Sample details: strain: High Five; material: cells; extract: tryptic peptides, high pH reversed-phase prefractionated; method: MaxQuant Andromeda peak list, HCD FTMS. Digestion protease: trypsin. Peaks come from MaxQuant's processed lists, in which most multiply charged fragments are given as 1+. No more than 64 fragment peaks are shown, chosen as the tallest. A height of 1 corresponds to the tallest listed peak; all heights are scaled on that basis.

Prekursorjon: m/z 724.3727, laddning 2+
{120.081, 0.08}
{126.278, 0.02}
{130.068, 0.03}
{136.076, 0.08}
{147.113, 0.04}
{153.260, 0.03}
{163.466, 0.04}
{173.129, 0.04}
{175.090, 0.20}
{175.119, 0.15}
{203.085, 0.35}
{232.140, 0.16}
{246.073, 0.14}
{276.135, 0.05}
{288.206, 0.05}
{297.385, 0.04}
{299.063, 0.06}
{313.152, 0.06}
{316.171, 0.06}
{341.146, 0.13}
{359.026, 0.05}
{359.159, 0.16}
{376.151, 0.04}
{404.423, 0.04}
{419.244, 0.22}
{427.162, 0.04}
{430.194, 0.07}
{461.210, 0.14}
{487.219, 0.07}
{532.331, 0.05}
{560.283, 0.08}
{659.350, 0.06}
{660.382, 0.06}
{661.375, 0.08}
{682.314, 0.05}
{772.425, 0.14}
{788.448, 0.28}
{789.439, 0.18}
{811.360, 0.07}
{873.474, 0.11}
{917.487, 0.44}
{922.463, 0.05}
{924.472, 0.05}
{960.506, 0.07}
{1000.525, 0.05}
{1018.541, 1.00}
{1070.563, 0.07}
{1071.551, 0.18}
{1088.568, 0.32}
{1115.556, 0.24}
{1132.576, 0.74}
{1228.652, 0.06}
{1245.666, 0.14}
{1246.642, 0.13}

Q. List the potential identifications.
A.
#1 MALNTEQQIMLR (99%)

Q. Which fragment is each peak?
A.
175.090 → a(2)
175.119 → y(1)
203.085 → b(2)
288.206 → y(2)
316.171 → b(3)
341.146 → internal-TEQ-H2O
359.159 → internal-TEQ
419.244 → y(3)
487.219 → internal-TEQQ
532.331 → y(4)
660.382 → y(5)
788.448 → y(6)
917.487 → y(7)
1000.525 → y(8)-H2O
1018.541 → y(8)
1115.556 → y(9)-NH3
1132.576 → y(9)
1228.652 → y(10)-NH3
1245.666 → y(10)

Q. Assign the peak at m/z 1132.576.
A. The ion at m/z 1132.576 is y(9), corresponding to the last 9 residues (NTEQQIMLR), charge 1+.

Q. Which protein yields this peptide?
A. Serine/threonine-protein kinase TOR (LOC113507623, A0A7E5WZH8, Trichoplusia ni), residues 2151 to 2162.